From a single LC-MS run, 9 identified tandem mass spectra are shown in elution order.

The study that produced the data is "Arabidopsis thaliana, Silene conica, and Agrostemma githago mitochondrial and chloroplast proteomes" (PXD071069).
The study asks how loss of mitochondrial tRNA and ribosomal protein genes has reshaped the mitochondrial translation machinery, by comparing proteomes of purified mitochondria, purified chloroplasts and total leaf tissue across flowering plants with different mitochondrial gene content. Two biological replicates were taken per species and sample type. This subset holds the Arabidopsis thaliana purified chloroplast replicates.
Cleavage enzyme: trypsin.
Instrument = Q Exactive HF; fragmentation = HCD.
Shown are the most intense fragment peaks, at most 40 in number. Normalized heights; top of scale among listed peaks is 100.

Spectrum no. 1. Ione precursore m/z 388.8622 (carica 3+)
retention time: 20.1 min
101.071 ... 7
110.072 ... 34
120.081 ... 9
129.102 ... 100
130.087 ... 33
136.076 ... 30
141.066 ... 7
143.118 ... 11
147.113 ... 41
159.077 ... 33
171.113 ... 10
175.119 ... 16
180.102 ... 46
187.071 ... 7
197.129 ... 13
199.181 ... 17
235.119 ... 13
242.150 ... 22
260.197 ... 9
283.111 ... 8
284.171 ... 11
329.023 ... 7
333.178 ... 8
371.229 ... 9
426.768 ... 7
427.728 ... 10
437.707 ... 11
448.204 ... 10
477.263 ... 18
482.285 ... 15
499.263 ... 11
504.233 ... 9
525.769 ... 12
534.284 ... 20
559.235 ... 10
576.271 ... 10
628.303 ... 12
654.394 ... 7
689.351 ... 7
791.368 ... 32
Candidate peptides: {"ILM[+15.9949]YESQHK": "99%"}
Labelled peaks: 129.102 y1-H2O, 147.113 y1, 110.072 H immonium, 130.087 y1-NH3, 791.368 y6, 136.076 Y immonium, 199.181 a2, 628.303 y5, 284.171 y2, 499.263 y4, 101.071 Q immonium, 689.351 b6-CH4SO

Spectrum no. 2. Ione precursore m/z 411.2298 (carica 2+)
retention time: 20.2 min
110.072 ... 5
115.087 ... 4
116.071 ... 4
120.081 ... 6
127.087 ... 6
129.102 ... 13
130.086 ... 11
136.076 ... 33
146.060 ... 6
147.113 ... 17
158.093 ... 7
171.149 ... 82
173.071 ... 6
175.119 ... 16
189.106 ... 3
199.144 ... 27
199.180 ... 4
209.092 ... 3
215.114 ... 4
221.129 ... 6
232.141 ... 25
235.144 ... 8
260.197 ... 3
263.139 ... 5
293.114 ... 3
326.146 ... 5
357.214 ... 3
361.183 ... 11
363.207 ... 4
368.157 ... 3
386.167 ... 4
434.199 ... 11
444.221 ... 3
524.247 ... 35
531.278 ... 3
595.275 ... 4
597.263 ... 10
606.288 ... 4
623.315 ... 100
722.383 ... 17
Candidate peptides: {"VVVYEGR": "99%"}
Labelled peaks: 623.315 y5, 171.149 a2, 524.247 y4, 136.076 Y immonium, 199.144 b2, 232.141 y2, 722.383 y6, 175.119 y1, 361.183 y3, 235.144 VY-CO internal, 158.093 y1-NH3, 263.139 VY internal, 606.288 y5-NH3, 215.114 y2-NH3, 293.114 YE internal

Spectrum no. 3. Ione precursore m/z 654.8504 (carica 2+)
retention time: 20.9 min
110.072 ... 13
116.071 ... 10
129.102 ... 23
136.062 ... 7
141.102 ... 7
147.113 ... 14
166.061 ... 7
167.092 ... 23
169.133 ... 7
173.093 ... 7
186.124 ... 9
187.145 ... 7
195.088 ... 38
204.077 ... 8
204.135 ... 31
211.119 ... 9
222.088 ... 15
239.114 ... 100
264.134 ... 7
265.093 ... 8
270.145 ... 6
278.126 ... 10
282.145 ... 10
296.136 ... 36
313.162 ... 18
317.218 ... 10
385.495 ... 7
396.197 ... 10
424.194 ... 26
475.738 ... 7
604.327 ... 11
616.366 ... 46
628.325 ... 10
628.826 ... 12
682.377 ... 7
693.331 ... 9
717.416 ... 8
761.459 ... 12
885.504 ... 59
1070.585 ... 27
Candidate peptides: {"THGQPATPTTLGK": "99%"}
Labelled peaks: 239.114 b2, 885.504 y9, 616.366 y6, 195.088 HG internal, 296.136 b3, 204.135 y2, 1070.585 y11, 424.194 b4, 167.092 HG-CO internal, 129.102 y1-H2O, 147.113 y1, 110.072 H immonium, 604.327 y12(2+), 317.218 y3, 396.197 a4, 278.126 b3-H2O, 211.119 a2, 186.124 y2-H2O, 693.331 b7, 717.416 y7, 173.093 AT internal, 270.145 PAT internal

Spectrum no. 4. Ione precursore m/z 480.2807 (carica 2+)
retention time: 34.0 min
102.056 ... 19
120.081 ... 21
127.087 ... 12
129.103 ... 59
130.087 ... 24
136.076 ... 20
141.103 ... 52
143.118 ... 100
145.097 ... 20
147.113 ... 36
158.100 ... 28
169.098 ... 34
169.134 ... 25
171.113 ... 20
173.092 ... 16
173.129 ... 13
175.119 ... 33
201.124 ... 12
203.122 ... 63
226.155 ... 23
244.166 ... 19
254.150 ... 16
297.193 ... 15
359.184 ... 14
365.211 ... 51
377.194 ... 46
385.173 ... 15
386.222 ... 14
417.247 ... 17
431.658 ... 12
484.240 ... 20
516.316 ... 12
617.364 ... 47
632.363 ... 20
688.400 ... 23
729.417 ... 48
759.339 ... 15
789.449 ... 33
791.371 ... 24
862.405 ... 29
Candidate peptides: {"GLTATVNGVK": "99%"}
Labelled peaks: 143.118 a2, 129.103 y1-H2O, 617.364 y6, 147.113 y1, 789.449 y8, 130.087 y1-NH3, 688.400 y7, 171.113 b2, 244.166 a3, 417.247 y4, 254.150 b3-H2O, 386.222 y8-H2O(2+), 516.316 y5

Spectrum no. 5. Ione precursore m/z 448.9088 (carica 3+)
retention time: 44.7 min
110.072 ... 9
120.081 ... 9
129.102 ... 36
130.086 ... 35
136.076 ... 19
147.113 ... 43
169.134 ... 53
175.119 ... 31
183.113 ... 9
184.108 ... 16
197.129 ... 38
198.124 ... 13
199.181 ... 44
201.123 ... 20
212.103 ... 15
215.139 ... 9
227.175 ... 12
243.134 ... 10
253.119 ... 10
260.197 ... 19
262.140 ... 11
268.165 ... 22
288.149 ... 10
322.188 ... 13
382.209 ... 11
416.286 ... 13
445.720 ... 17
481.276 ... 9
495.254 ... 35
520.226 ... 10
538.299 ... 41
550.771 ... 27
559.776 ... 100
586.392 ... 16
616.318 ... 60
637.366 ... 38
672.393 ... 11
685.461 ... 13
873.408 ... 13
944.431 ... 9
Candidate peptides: {"ILEVSVEERDR": "99%"}
Labelled peaks: 559.776 y9(2+), 616.318 y10(2+), 199.181 a2, 495.254 y8(2+), 175.119 y1, 550.771 y9-H2O(2+), 445.720 y7(2+), 873.408 y7-NH3, 227.175 b2, 288.149 y4(2+)

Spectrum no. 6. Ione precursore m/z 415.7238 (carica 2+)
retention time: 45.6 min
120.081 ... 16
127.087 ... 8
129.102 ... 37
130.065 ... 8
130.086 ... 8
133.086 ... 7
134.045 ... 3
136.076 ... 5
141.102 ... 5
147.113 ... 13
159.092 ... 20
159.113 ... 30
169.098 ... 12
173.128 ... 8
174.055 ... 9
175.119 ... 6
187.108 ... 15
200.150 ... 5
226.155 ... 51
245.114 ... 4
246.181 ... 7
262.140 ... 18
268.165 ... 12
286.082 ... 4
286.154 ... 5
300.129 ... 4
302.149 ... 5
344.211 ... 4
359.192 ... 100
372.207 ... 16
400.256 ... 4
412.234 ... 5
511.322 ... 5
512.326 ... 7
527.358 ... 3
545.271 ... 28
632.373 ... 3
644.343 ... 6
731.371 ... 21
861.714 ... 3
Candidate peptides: {"VSVWPKD": "99%"}
Labelled peaks: 359.192 y3, 226.155 PK internal, 159.113 a2, 545.271 y4, 731.371 y6, 159.092 W immonium, 262.140 y2, 187.108 b2, 169.098 b2-H2O, 268.165 b3-H2O, 644.343 y5, 412.234 WPK internal, 286.154 VW internal, 245.114 y2-NH3, 134.045 y1

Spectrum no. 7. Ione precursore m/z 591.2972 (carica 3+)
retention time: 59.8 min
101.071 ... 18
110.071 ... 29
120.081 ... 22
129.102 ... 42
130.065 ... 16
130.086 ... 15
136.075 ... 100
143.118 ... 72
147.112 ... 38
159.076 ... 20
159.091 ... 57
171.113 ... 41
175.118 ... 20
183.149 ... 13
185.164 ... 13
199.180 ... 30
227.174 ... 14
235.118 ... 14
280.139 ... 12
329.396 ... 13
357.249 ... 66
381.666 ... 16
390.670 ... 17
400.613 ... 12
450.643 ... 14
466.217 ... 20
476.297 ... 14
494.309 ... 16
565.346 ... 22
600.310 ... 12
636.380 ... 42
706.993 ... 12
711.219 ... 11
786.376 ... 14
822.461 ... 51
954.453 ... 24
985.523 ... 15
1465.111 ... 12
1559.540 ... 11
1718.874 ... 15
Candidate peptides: {"VATGQENSYWAAHPLK": "99%"}
Labelled peaks: 136.075 Y immonium, 143.118 a2, 357.249 y3, 159.091 W immonium, 822.461 y7, 129.102 y1-H2O, 636.380 y6, 171.113 b2, 147.112 y1, 110.071 H immonium, 565.346 y5, 159.076 TG internal, 466.217 WAAH internal, 101.071 Q immonium, 494.309 y4, 130.086 y1-NH3, 985.523 y8, 235.118 HP internal, 476.297 y4-H2O, 280.139 AAH internal

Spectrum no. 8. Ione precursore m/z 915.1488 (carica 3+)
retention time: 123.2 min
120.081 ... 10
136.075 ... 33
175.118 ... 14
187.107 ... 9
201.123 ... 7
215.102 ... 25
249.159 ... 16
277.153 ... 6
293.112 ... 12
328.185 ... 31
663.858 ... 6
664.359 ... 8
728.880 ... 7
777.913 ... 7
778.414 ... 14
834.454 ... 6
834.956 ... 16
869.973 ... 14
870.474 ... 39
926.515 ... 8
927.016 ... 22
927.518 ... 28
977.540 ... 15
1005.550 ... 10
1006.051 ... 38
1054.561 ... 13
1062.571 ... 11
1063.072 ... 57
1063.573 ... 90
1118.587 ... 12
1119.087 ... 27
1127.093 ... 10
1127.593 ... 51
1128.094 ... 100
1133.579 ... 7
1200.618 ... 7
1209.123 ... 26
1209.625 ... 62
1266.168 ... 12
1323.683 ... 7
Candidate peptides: {"VDLYENGTIAIVEAVSPELGNRVER": "90%"}
Labelled peaks: 136.075 Y immonium, 328.185 b3, 1119.087 y21-NH3(2+) isotope, 215.102 b2, 175.118 y1, 869.973 y16(2+), 1118.587 y21-NH3(2+), 1062.571 y20(2+), 1127.093 y21(2+), 1005.550 y19(2+), 187.107 a2, 664.359 y12(2+) isotope, 926.515 y17(2+), 777.913 y14(2+), 834.454 y15(2+), 663.858 y12(2+)

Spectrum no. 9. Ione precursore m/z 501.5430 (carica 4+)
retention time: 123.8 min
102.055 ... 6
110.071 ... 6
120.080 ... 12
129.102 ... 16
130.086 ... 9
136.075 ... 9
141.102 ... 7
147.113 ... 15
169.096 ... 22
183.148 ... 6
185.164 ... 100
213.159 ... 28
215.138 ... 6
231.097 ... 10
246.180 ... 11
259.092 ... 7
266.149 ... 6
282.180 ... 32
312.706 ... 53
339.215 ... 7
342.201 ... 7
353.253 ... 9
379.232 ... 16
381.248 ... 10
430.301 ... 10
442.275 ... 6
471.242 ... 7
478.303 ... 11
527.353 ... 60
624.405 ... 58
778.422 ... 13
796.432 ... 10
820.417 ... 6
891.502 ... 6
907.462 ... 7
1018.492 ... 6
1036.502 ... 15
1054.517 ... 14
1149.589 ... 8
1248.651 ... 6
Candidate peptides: {"VIEEPLIHTFSLPPALVK": "90%"}
Labelled peaks: 185.164 a2, 527.353 y5, 624.405 y6, 312.706 y6(2+), 282.180 PAL internal, 213.159 b2, 169.096 PA internal, 129.102 y1-H2O, 379.232 LPPA internal, 147.113 y1, 778.422 b14-H2O(2+), 120.080 F immonium, 478.303 PPALV internal, 246.180 y2, 231.097 EE-CO internal, 381.248 PALV internal, 430.301 y4, 130.086 y1-NH3, 259.092 EE internal, 342.201 b3, 471.242 b4, 141.102 PA-CO internal, 110.071 H immonium, 102.055 E immonium, 1248.651 b11-H2O, 266.149 PPA internal